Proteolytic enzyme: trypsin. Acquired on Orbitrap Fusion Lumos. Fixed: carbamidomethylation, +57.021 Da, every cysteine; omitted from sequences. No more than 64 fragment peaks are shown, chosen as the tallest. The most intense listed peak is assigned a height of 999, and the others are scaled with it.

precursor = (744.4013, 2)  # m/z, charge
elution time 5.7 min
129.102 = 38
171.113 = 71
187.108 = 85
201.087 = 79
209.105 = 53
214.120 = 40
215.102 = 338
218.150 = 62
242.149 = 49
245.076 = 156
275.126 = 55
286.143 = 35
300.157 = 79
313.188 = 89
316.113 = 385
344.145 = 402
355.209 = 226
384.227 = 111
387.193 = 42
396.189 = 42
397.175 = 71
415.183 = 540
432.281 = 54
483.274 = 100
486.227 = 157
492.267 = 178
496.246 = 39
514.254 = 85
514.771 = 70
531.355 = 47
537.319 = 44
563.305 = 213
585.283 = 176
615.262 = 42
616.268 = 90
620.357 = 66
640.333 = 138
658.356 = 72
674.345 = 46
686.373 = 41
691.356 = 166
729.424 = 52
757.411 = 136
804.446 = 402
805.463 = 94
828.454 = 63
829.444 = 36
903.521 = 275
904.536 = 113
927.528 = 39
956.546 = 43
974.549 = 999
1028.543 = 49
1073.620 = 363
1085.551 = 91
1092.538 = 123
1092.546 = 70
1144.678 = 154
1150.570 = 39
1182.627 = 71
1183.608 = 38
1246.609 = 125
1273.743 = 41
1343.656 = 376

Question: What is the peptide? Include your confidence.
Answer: VDEAVAVLQAHHAK [99%]

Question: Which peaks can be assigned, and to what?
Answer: [(974.549, "y9"), (415.183, "b4"), (344.145, "b3"), (804.446, "y7"), (316.113, "internal DEA"), (1073.620, "y10"), (215.102, "b2"), (903.521, "y8"), (355.209, "y3"), (563.305, "y5"), (492.267, "y4"), (585.283, "b6"), (691.356, "y6"), (245.076, "internal DE"), (313.188, "internal LQA"), (187.108, "a2"), (514.254, "b5"), (201.087, "internal EA"), (300.157, "internal EAV"), (171.113, "internal AV"), (397.175, "b4-H2O"), (218.150, "y2"), (275.126, "internal HH"), (209.105, "internal AH"), (242.149, "internal LQ"), (674.345, "y6-NH3"), (537.319, "y10^2"), (496.246, "b5-H2O"), (129.102, "y1-H2O")]